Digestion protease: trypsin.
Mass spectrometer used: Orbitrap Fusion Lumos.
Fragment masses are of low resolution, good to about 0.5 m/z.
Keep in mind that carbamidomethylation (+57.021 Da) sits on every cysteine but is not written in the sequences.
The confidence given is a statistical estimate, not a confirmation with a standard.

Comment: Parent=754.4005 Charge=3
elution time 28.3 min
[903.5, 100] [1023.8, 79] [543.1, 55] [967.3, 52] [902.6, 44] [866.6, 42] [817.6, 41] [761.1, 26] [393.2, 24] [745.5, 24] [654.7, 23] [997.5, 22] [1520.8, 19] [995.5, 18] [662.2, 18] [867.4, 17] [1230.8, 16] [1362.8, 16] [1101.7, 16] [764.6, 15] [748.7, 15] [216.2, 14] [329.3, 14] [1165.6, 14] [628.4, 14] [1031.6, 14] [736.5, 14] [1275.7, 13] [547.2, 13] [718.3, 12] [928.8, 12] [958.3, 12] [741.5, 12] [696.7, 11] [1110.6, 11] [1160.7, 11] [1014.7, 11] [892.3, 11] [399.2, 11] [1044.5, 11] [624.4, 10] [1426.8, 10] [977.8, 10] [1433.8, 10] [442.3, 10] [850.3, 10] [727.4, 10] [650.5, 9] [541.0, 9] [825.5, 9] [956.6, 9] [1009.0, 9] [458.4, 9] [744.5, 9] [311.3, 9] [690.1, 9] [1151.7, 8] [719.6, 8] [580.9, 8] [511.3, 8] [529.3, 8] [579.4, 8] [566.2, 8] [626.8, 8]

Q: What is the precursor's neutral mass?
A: 2260.180 Da; that is (m/z − 1.00728) times 3.

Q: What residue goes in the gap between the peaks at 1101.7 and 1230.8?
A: They sit 129.1 apart, and that matches glutamate (E) (residue mass 129.0).

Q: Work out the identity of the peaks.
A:
y9	903.5
y10 +K	1031.6
y11 +E	1160.7
y11++	580.9
y12 +D	1275.7
y13 +S	1362.8
y14 +A	1433.8
y15 +S	1520.8
y15++	761.1
y16++ +L	817.6
y18++ +AV	902.6
y19++ +E	967.3
y20++ +L	1023.8
b2 +SK	216.2
b3 +L	329.3
b4 +E	458.4
b5 +A	529.3
b6 +V	628.4
b7 +L	741.5
b11	1101.7
b12 +E	1230.8
b3-H2O	311.3
b5-H2O	511.3
y10-NH3 or y20-H2O++	1014.7
p-H2O+++	748.7

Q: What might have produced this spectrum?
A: SKLEAVLSASDEKPSSSVVEAK (99%)